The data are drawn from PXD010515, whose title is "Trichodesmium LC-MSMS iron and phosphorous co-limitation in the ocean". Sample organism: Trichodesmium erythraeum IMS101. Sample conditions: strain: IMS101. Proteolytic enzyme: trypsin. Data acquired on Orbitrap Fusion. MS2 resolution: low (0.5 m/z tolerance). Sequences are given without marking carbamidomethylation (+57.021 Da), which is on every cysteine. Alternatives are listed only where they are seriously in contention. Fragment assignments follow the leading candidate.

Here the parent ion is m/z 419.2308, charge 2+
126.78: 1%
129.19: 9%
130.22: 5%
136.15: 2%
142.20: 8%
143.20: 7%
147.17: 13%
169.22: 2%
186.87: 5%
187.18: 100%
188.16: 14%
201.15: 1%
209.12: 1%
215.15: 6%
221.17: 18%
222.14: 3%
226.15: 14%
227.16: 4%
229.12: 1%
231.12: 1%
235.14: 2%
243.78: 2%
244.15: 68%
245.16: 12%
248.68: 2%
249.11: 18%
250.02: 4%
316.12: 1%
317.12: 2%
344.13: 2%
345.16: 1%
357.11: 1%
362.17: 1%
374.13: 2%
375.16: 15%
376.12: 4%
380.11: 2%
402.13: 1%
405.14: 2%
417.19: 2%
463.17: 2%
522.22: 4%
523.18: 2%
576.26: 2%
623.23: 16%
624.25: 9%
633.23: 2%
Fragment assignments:
147.17 → y1
244.15 → y2
375.16 → y3
522.22 → y4
623.23 → y5
215.15 → b2
463.17 → b4
226.15 → y2-18
187.18 → a2
376.12 → y3 13C
Likeliest peptide: TITFMPK (confidence 98%)
PTMs: none; Chemical formula: C39H64N8O10S; Calculated monoisotopic mass: 836.4466 Da; Error: +0.5 ppm; Share of listed intensity explained: 61%